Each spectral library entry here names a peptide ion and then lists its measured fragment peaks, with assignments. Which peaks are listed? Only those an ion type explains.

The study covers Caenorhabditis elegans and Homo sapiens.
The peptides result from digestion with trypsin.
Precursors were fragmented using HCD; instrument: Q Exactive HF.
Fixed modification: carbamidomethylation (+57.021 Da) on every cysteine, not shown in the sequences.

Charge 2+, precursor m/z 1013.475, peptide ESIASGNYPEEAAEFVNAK
147.113 13 y1
159.077 7 internal-AS
185.129 7 internal-IA
199.071 22 b2-H2O
201.124 11 y2-NH3
217.082 20 b2
218.150 13 y2
227.103 11 internal-PE
259.103 15 internal-SGN
312.156 46 b3-H2O
315.168 11 y3-NH3
330.166 14 b3
332.194 40 y3
356.144 17 internal-PEE
383.195 14 b4-H2O
401.203 7 b4
422.166 9 internal-SGNY
427.182 14 internal-PEEA
431.262 19 y4
470.229 11 b5-H2O
498.222 10 internal-PEEAA
578.334 31 y5
627.261 17 internal-PEEAAE
641.292 7 b7-H2O
707.373 15 y6
778.414 17 y7
804.347 9 b8-H2O
849.452 17 y8
978.498 14 y9
1107.522 8 y10
1204.586 100 y11
1367.650 14 y12
1625.739 15 y15
Posterior probability: 99%

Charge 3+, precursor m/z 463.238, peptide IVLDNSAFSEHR
110.072 6 H immonium
120.081 23 F immonium
158.093 3 y1-NH3
174.088 3 internal-NS-CO
175.119 27 y1
184.072 2 internal-NS-H2O
185.165 100 a2
201.123 11 internal-LD-CO
202.082 8 internal-NS
213.160 35 b2
229.118 14 internal-LD
230.077 9 internal-DN
255.109 3 internal-NSA-H2O
264.629 2 y4++
273.121 3 internal-NSA
295.153 3 y2-NH3
299.099 9 internal-DNS-H2O
312.178 33 y2
317.111 5 internal-DNS
328.187 2 internal-VLD
338.165 6 y5++
343.164 5 internal-LDN
408.191 3 y7-H2O++
417.200 5 y7++
441.218 10 y3
465.213 2 y8-H2O++
474.219 5 y8++
511.231 2 y4-NH3
523.224 4 y9-NH3++
528.253 41 y4
531.736 4 y9++
579.765 4 y10-NH3++
588.280 3 y10++
658.298 5 y5-NH3
675.322 51 y5
746.358 27 y6
833.394 19 y7
947.436 18 y8
1045.429 5 y9-NH3
1062.463 18 y9
Posterior probability: 99%

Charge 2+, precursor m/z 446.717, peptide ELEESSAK
84.045 42 E-H2O immonium
84.081 42 K-NH3 immonium
86.097 73 L/I immonium
102.055 100 a1
129.103 58 y1-H2O
130.087 37 y1-NH3
141.066 15 internal-SA-H2O
147.077 9 internal-SS-CO
147.113 82 y1
157.061 6 internal-SS-H2O
159.076 5 internal-SA
175.072 4 internal-SS
199.071 4 internal-ES-H2O
200.139 5 y2-H2O
215.139 74 a2
217.082 4 internal-ES
218.150 36 y2
225.123 26 b2-H2O
231.097 5 internal-EE-CO
241.082 20 internal-EE-H2O
243.134 10 b2
259.093 13 internal-EE
305.181 21 y3
392.214 46 y4
503.245 8 y5-H2O
521.256 19 y5
632.288 12 y6-H2O
650.300 20 y6
Posterior probability: 99%